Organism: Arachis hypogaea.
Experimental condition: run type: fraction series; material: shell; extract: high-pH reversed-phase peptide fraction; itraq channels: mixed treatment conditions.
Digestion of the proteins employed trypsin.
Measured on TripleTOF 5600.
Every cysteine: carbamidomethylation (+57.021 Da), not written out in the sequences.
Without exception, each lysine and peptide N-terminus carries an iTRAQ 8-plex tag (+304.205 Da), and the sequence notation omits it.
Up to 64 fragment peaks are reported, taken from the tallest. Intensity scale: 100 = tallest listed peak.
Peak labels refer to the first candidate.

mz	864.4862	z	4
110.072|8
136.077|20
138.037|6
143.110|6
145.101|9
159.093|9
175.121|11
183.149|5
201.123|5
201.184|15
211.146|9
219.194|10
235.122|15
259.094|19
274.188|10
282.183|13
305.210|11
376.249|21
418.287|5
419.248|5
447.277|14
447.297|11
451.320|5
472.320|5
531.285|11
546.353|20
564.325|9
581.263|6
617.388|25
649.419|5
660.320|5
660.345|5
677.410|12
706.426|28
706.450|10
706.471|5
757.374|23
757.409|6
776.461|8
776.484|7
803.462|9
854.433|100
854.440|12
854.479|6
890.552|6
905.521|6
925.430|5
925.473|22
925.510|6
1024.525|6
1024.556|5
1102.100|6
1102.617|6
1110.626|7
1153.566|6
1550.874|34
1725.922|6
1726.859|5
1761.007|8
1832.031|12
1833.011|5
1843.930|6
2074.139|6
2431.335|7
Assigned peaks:
175.121	y1+ +R
274.188	y2+ +V
531.285	y5+ +AGE
660.320	y6+ +E
757.374	y7+ +P
854.440	y8+ +P
925.473	y9+ +A
1024.556	y10+ +V
1153.566	y11+ +E
376.249	b1+ +A
546.353	b3+ +AV
617.388	b4+ +A
803.462	b5+ +W
1550.874	b9+
1761.007	b11+ +PL
1832.031	b12+ +A
2074.139	b14+ +IE
1102.100	b15++ +E
2431.335	b17+ +VE
159.093	W immonium
305.210	cleaved tag
Potential peptides:
- AAVAWEEGKPLAIEEVEVAPPEAGEVR, confident
Molecular formula: C141[13C]14H248N38[15N]2O48
Calculated mass: 3453.8605 Da
Matched intensity: 37%
Taxon: Arachis hypogaea
Neutral mass: 3453.916 Da
Stretches of unproven order: A2-V3, E6-K9, P10-L11, I13-E14, A23-E25
Probable co-eluting peptide: TTGIVLDSGDGVSHTVPIYEGYALPHAILR (4+, m/z 864.74): y4+ 472.320, b3+ 564.325, b4+ 677.410, y8+ 890.552